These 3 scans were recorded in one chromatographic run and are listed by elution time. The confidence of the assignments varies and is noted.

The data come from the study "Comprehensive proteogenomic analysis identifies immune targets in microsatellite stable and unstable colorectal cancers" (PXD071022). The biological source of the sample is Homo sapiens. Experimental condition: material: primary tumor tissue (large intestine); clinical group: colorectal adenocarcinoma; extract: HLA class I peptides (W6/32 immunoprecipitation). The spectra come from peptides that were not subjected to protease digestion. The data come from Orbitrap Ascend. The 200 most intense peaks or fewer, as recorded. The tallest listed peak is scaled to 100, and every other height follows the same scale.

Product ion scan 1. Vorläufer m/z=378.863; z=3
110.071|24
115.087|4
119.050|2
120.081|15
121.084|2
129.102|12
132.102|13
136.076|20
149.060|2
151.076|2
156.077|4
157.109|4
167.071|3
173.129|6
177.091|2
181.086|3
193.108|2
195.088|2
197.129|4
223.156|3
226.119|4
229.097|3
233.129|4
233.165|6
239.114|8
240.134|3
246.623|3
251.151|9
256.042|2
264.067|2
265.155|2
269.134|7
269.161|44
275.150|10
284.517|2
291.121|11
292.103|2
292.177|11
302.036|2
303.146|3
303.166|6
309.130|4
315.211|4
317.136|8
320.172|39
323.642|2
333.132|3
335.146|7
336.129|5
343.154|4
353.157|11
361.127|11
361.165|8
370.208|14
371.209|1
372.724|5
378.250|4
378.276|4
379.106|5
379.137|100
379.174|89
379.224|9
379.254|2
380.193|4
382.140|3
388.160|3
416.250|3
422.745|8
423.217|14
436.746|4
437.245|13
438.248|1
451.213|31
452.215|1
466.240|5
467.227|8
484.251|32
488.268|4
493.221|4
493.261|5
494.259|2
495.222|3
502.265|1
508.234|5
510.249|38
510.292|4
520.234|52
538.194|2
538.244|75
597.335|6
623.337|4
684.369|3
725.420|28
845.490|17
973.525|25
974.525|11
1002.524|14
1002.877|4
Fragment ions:
132.102  y1
269.161  y2
370.208  y3
484.251  y4
597.335  y5
684.369  y6
320.172  b2
451.213  b3
538.244  b4
251.151  y2-18
466.240  y4-18
467.227  y4-17
303.146  b2-17
520.234  b4-18
292.177  a2
423.217  a3
510.249  a4
239.114  internal TH
335.146  internal NTH-18
353.157  internal NTH
110.071  immonium H
136.076  immonium Y
371.209  y3 iso1
452.215  b3 iso1
Possible identities:
1. RYMSINTHL: 0.99
Modified residues: none
Calculated monoisotopic mass: 1133.5652 Da
Cleavages seen: 7 of 8

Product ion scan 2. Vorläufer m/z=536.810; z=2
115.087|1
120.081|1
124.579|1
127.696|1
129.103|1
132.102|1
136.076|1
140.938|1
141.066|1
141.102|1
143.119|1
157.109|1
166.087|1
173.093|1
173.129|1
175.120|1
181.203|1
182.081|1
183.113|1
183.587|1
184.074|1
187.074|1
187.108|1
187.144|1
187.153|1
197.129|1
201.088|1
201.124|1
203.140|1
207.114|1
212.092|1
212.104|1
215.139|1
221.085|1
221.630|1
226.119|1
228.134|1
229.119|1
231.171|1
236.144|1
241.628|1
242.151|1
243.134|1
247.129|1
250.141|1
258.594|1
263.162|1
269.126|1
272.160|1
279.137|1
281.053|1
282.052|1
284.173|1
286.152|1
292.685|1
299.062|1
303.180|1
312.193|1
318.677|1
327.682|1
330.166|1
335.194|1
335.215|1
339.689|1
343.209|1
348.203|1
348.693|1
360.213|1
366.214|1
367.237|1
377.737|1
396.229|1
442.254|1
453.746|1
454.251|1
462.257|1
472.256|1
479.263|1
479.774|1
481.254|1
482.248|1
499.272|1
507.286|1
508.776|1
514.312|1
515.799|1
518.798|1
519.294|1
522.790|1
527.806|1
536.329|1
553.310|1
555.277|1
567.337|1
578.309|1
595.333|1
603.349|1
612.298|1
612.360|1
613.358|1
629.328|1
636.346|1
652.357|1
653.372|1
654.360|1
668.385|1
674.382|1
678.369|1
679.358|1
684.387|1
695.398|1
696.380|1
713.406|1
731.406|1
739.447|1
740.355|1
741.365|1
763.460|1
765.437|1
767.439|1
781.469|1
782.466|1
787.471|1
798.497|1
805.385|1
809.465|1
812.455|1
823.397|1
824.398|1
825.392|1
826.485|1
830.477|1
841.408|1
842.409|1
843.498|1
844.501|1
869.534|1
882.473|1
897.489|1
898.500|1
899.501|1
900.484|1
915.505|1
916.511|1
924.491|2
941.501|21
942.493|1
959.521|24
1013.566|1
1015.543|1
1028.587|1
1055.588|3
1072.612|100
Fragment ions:
132.102  y1
247.129  y2
360.213  y3
787.471  y7
286.152  b2
442.254  b3
499.272  b4
250.141  b4^2+
612.360  b5
713.406  b6
826.485  b7
941.501  b8
229.119  y2-18
269.126  b2-17
481.254  b4-18
482.248  b4-17
241.628  b4-17^2+
595.333  b5-17
695.398  b6-18
696.380  b6-17
348.203  b6-18^2+
348.693  b6-17^2+
809.465  b7-17
924.491  b8-17
462.257  b8-18^2+
798.497  a7
527.806  prec-18^2+
1072.612  prec
613.358  b5 iso1
Possible identities:
1. RERGITIDI: 0.55
2. RERGITLDL: 0.35
The I/L forms fit the peaks equally well.

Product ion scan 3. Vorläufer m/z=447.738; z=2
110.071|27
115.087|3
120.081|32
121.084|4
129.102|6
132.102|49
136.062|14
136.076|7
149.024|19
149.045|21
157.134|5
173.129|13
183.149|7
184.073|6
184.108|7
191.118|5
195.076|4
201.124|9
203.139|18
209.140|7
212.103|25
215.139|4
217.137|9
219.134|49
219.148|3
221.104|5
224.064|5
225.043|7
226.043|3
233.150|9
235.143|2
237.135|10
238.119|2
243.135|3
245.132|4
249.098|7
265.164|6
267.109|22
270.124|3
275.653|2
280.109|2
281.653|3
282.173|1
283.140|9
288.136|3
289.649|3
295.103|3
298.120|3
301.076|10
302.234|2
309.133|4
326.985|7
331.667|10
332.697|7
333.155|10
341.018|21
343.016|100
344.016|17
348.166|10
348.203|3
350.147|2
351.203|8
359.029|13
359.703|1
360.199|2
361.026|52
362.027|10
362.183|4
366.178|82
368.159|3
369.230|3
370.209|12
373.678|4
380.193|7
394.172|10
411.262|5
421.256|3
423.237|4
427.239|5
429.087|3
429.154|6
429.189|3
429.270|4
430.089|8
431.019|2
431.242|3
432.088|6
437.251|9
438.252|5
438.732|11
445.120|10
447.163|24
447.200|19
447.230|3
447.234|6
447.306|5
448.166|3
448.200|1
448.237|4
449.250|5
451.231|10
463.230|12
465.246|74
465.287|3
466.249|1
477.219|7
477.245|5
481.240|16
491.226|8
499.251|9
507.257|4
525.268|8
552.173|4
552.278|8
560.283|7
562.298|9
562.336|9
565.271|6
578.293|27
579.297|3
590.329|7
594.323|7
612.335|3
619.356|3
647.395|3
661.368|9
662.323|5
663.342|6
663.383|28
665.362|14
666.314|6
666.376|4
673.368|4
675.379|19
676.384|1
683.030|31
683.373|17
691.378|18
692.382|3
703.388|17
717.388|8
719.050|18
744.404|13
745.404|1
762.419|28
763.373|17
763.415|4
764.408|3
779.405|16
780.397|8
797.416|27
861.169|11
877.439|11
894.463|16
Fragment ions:
132.102  y1
233.150  y2
370.209  y3
499.251  y4
612.335  y5
683.373  y6
797.416  y7
212.103  b2
283.140  b3
525.268  b5
662.323  b6
331.667  b6^2+
763.373  b7
215.139  y2-18
481.240  y4-18
594.323  y5-18
665.362  y6-18
779.405  y7-18
195.076  b2-17
507.257  b5-18
373.678  b7-17^2+
184.108  a2
438.732  prec-18^2+
894.463  prec
350.147  internal EHT-18
362.183  internal IEH-18
368.159  internal EHT
380.193  internal IEH
451.231  internal AIEH
110.071  immonium H
Possible identities:
1. PNAIEHTL: 0.99
Modified residues: none
Calculated monoisotopic mass: 893.4607 Da
Cleavages seen: 7 of 7
Protein's organism: Homo sapiens